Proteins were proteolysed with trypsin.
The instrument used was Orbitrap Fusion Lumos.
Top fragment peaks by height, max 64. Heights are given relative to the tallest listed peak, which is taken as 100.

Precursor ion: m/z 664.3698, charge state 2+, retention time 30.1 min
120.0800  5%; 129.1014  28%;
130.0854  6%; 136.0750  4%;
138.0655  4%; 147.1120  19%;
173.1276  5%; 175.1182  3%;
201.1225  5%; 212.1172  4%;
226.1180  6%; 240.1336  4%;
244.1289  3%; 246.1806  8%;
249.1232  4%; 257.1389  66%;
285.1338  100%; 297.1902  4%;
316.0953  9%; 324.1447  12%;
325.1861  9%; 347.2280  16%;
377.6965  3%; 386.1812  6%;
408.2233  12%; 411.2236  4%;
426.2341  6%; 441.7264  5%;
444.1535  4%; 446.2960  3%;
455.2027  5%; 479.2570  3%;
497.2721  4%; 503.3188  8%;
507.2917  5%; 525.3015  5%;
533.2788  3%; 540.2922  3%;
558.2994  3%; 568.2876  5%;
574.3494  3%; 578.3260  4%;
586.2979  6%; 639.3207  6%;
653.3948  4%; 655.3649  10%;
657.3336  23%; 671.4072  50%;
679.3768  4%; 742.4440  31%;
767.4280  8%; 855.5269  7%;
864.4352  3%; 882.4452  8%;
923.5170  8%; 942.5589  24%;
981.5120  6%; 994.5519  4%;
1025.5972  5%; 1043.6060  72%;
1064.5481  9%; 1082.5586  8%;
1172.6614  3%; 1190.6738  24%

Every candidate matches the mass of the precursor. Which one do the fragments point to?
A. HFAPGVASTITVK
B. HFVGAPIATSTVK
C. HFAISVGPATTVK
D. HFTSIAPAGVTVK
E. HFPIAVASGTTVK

Final answer: D, HFTSIAPAGVTVK. Count the b and y ions that match: 8 for A, 8 for B, 9 for C, 21 for D and 8 for E.

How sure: high, 99%
Interpreted peaks: immonium F = 120.0800; y1-H2O = 129.1014; y1-NH3 = 130.0854; y1 = 147.1120; internal SI-CO = 173.1276; internal SI = 201.1225; internal PAG = 226.1180; internal APA = 240.1336; y2 = 246.1806; internal FT = 249.1232; a2 = 257.1389; b2 = 285.1338; internal PAGV = 325.1861; y3 = 347.2280; b7^2 = 377.6965; b3 = 386.1812; internal PAGVT = 426.2341; b9^2 = 441.7264; y4 = 446.2960; b4-H2O = 455.2027; y5 = 503.3188; internal PAGVTV = 525.3015; a5 = 558.2994; b5-H2O = 568.2876; y6 = 574.3494; b5 = 586.2979; b6-H2O = 639.3207; y7-H2O = 653.3948; precursor-H2O^2 = 655.3649; b6 = 657.3336; y7 = 671.4072; y8 = 742.4440; y9 = 855.5269; b9-H2O = 864.4352; b9 = 882.4452; y10 = 942.5589; b10 = 981.5120; y11-H2O = 1025.5972; y11 = 1043.6060; b11-H2O = 1064.5481; b11 = 1082.5586; y12-H2O = 1172.6614; y12 = 1190.6738